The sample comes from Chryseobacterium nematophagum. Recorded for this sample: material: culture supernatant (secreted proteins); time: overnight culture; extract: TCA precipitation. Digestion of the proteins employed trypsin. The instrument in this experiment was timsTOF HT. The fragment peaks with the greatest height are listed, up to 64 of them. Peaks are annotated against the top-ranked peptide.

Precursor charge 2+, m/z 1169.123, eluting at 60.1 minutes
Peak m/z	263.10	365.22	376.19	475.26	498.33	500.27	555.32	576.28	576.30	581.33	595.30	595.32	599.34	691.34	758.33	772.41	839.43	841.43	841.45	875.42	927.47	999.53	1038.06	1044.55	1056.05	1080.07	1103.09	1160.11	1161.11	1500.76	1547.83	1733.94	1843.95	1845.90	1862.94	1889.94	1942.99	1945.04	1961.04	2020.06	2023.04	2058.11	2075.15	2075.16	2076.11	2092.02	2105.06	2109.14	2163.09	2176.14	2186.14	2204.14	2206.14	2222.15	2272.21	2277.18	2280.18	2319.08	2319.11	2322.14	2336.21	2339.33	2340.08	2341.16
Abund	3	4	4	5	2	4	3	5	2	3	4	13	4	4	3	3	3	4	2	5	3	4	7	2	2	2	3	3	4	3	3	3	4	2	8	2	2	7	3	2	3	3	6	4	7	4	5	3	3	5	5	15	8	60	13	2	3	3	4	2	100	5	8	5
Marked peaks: y2 (263.10), y3 (376.19), y4 (475.26), y5 (576.30), y6 (691.34), b5 (500.27), b6 (599.34), b8 (841.45), b15 (1547.83), b18 (1862.94), b20 (2075.15), b20^2+ (1038.06), b21 (2222.15), b6-18 (581.33), b18-17 (1845.90), b19-17 (1945.04), b20-17 (2058.11), b21-18 (2204.14), p-18^2+ (1160.11)
Possible identities:
1. VTIADVNQSNGVIHVVDTVLM[+15.9949]P | good
PTMs: oxidation on M21
Theoretical neutral mass: 2336.2046 Da
Intensity explained: 34%
Bonds covered: 10 of 21
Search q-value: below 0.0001